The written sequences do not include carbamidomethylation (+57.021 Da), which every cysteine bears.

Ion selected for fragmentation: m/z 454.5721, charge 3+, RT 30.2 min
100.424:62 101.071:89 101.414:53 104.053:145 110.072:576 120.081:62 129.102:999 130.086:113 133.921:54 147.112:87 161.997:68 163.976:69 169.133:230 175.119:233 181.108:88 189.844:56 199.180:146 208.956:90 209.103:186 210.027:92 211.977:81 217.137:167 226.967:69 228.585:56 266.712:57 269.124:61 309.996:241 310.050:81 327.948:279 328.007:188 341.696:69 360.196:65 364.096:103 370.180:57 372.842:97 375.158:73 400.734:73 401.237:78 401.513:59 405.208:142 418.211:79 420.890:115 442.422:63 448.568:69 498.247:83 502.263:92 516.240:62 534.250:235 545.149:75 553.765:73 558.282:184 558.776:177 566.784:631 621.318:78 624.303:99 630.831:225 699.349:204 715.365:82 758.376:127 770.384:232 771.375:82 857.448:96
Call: TKEREALETER, secure, 99%
Modified residues: none | Monoisotopic mass: 1360.6947 Da | Matched intensity: 21% | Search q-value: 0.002 | Source protein: Tyrosine--tRNA ligase, mitochondrial (YARS2, Q9Y2Z4) | Observed mass: 1360.694 Da
Peak assignments:
175.12 y1
405.21 y3
420.89 y10³⁺
448.57 precursor-H2O³⁺
502.26 y8²⁺
516.24 y4-H2O
534.25 y4
566.78 y9²⁺
630.83 y10²⁺

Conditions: Species listed for the study: Homo sapiens and Mus musculus. enzyme=trypsin. Spectrometer: Q Exactive.